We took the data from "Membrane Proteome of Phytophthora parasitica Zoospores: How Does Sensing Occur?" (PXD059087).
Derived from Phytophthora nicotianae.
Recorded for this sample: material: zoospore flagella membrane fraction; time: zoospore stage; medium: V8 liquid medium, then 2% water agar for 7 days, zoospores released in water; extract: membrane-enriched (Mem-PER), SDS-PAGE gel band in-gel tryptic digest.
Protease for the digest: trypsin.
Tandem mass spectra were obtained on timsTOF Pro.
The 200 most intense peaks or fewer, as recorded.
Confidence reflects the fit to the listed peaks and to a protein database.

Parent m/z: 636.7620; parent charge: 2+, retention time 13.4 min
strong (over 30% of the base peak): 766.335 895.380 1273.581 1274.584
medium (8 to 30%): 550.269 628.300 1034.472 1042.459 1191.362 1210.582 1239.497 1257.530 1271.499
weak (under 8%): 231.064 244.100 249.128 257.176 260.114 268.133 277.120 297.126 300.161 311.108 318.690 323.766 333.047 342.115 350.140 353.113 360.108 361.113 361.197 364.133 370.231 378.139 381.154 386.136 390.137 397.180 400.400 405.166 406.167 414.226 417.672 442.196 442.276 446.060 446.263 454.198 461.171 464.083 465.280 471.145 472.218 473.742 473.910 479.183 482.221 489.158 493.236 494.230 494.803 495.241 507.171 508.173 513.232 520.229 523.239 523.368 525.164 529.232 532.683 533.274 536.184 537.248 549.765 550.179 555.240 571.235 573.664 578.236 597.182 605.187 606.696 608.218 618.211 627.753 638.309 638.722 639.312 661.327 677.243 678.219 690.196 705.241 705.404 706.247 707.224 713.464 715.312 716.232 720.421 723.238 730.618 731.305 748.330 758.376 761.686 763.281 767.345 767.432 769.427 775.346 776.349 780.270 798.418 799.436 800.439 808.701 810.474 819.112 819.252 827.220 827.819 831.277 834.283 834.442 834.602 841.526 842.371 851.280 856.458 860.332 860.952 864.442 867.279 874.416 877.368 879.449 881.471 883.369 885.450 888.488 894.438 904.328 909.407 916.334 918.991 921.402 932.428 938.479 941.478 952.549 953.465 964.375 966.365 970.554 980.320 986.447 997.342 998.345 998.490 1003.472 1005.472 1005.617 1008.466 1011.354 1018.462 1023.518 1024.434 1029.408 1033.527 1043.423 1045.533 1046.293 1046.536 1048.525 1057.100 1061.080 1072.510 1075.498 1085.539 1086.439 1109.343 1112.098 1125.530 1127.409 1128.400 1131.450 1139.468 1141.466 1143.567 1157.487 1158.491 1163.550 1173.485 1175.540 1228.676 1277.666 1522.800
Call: N(deam)DFEESGSMQK, very strong
Molecular formula: C51H77N13O23S; Matched intensity: 26%; Bond coverage: 6 of 10; Measured neutral mass: 1271.509 Da; Stretches of unproven order: E5-S6, S8-K11
Peaks accounted for:
895.38  y8
766.34  y7
1042.46  y9
550.27  y5
1024.43  y9-18
627.75  precursor-18^2
493.24  y4
618.21  b5-18
507.17  b4
748.33  y7-18
877.37  y8-18
489.16  b4-18
723.24  b6
1139.47  y10-18
767.35  y7 13C
705.24  b6-18
231.06  b2
780.27  b7
350.14  a3
706.25  b6-18 13C
508.17  b4 13C
1157.49  y10
980.32  b9-18